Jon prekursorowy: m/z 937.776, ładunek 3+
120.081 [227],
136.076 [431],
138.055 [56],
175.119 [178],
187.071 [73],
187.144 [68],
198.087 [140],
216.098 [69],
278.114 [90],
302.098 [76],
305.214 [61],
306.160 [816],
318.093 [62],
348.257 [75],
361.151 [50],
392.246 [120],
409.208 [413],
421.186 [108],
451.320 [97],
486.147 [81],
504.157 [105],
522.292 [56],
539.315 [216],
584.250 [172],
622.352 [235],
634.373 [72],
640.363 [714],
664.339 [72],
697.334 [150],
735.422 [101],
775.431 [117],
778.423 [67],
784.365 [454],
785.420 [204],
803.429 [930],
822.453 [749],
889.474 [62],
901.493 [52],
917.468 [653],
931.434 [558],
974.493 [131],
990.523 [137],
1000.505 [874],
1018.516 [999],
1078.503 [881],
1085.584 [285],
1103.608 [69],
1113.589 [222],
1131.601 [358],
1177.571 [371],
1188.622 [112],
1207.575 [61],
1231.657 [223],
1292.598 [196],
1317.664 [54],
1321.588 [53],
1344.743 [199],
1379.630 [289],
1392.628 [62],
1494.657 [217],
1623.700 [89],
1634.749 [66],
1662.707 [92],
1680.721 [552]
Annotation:
y1 +R	175.119
y2 +M	306.160
y3 +D	421.186
y4 +Y	584.250
y5 +L	697.334
y6 +S	784.365
y7 +F	931.434
y8 +F	1078.503
y9 +V	1177.571
y10 +D	1292.598
y11 +S	1379.630
y12 +D	1494.657
y13 +E	1623.700
y14 +G	1680.721
b1 +[TMTpro]-S	392.246
b2 +F	539.315
b3 +T	640.363
b4 +Y	803.429
b5 +N	917.468
b6 +T	1018.516
b7 +I	1131.601
b8 +G	1188.622
b9 +E	1317.664
b12 +DSD	1634.749
y14-H2O	1662.707
b3-H2O	622.352
b4-H2O	785.420
b6-H2O	1000.505
b7-H2O	1113.589
a4	775.431
a5	889.474
a6	990.523
a7	1103.608
GE internal	187.071
NT-H2O internal	198.087
NT internal	216.098
YN internal	278.114
GED internal	302.098
DSD internal	318.093
F immonium	120.081
Y immonium	136.076
whole tag	305.214
Peptide candidates:
1) [TMTpro]-SFTYNTIGEDSDVFFSLYDMR (prob. 0.99)
PTMs: a TMTpro tag on the N-terminus
Backbone bonds with an ion: 20 of 20
Measured neutral mass: 2810.306 Da
Order not fixed by the main ion series: none

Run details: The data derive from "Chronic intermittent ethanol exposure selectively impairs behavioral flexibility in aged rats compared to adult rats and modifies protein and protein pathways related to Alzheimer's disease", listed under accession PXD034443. Material from Rattus norvegicus was analysed. Sample details: material: hippocampus; time: aged (70 weeks old at start); tmt mix: ethanol gavage and water gavage rats; fraction: 1. Proteins were subjected to digestion with trypsin. The measurements were made on Q Exactive HF.